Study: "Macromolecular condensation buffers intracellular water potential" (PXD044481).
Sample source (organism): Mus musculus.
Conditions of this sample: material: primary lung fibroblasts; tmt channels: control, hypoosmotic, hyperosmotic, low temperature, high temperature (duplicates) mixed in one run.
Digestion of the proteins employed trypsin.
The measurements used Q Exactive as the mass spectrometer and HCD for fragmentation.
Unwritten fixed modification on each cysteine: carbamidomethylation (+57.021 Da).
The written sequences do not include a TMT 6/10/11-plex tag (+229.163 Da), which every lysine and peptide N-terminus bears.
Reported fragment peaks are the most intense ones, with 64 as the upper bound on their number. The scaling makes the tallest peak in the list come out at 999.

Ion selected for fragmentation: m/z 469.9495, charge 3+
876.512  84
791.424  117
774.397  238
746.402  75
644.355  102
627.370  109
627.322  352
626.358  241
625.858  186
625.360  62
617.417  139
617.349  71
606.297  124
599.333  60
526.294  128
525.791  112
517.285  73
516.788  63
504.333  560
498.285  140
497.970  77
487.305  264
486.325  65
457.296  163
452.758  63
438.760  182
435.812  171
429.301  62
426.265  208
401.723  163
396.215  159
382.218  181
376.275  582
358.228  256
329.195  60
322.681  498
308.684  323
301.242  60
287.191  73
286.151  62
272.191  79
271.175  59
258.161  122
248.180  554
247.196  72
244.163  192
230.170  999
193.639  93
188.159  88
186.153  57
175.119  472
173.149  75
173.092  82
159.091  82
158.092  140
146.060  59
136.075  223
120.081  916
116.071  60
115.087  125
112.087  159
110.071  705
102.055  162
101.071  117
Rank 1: REEFIQK, 0.99
Mass error: -1.5 ppm | Bonds covered: 6 of 6 | Source protein: Signal recognition particle receptor subunit alpha (Srpra, Q9DBG7) | Protein positions: 213-219 | Taxon: Mus musculus | Precursor neutral mass: 1406.827 Da
Peak labels: 101.071: imm(Q); 102.055: imm(E); 112.087: imm(R-17); 120.081: imm(F); 193.639: b1^2; 230.170: intact tag; 258.161: b2^2; 322.681: b3^2; 376.275: y1; 396.215: b4^2; 452.758: b5^2; 486.325: y2-18; 487.305: y2-17; 498.285: b2-17; 504.333: y2; 516.788: b6^2; 517.285: b6^2 isotope; 617.417: y3; 627.322: b3-17; 644.355: b3; 774.397: b4-17; 791.424: b4